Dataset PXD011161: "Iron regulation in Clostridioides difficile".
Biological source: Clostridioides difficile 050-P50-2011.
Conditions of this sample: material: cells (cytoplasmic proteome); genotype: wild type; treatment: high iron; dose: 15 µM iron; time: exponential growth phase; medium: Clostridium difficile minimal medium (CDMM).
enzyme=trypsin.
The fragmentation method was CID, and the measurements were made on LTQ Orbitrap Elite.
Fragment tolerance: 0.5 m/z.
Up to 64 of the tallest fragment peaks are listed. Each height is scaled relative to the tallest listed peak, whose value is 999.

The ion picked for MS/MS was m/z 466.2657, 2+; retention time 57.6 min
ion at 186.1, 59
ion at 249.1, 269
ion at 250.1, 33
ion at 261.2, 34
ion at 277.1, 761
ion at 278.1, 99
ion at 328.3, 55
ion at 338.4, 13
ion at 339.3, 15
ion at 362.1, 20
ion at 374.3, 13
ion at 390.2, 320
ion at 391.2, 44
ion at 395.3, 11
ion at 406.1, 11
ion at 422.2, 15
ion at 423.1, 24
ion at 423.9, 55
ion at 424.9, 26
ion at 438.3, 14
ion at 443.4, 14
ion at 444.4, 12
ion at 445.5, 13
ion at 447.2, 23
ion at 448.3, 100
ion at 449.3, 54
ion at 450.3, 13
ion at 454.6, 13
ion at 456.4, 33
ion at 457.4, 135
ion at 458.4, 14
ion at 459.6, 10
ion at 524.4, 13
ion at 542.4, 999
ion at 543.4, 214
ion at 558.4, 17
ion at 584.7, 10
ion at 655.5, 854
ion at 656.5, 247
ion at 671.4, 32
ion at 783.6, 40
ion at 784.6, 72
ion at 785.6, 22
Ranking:
1. FEIPAIGGK [near certain]
Chemical formula: C44H70N10O12
Precursor mass error: -0.7 ppm
Intensity explained: 84%
Bonds covered: 4 of 8
Order not fixed by the main ion series: P4-I6, G7-K9
Fragment annotation: {"542.4": "y(6)", "655.5": "y(7)", "277.1": "b(2)", "390.2": "b(3)", "249.1": "a(2)", "656.5": "y(7) 13C", "543.4": "y(6) 13C", "457.4": "p-H2O²⁺", "784.6": "y(8)", "186.1": "y(2)-H2O", "328.3": "y(7)²⁺", "391.2": "b(3) 13C", "261.2": "y(3)", "671.4": "b(6)"}